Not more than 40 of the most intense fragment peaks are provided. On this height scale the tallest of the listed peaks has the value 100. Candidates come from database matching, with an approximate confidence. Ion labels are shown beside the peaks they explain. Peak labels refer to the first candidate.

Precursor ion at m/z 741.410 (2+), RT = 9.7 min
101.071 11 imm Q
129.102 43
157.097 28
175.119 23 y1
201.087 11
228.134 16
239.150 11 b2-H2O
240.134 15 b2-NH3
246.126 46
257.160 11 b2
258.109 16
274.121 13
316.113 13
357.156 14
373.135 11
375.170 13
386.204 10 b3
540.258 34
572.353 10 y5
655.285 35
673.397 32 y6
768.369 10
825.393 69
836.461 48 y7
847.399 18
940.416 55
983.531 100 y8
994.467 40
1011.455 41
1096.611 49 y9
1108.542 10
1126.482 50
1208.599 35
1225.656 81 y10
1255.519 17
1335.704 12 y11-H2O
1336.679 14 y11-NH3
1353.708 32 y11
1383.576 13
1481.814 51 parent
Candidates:
1) KQEIFYTAIVNR [high]
PTMs: none; Explained intensity: 44%; Bond coverage: 8 of 11; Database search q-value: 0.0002; Measured neutral mass: 1480.805 Da; Order not shown by the fragments: A8-N11

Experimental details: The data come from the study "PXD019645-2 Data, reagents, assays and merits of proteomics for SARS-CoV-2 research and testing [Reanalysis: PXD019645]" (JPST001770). Protease used: trypsin. Mass spectrometer used: Orbitrap Fusion Lumos.